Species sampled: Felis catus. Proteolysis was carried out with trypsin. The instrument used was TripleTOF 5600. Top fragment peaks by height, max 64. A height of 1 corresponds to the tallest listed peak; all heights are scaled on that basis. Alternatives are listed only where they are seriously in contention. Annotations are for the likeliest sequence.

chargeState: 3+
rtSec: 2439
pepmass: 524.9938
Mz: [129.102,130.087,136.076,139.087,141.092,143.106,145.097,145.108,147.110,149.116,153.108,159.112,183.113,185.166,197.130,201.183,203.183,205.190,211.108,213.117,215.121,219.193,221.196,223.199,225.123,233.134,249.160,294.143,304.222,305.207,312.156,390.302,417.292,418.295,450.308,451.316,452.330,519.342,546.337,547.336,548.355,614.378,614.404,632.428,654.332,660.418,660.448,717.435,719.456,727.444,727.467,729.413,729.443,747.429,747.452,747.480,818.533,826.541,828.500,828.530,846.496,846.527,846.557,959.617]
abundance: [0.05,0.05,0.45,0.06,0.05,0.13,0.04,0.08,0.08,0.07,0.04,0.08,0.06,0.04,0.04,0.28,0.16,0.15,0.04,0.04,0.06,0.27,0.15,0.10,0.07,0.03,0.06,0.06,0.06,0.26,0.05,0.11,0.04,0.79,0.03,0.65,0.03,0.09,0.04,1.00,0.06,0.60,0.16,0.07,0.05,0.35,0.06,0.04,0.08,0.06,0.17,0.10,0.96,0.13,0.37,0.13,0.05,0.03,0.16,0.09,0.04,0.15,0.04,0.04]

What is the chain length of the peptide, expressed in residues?
8 residues in total.

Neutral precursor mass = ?
Using (m/z − 1.00728) × 3, the mass is 1571.960 Da.

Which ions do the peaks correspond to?
mz,ion
136.08,imm(Y)
390.30,a(1)
418.30,b(1)
451.32,y(1)
519.34,a(2)
547.34,b(2)
614.38,y(2)
632.43,a(3)
660.42,b(3)
719.46,a(4)
727.47,y(3)
729.44,b(4)-18
747.45,b(4)
826.54,y(4)
828.50,b(5)-18
846.53,b(5)
959.62,b(6)

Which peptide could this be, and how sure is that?
(+304.21)-LELSVLYK(+304.21)
Certainty: 0.99

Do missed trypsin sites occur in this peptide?
It has none.

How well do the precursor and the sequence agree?
The theoretical m/z is 524.9989, which gives an error of -9.7 ppm.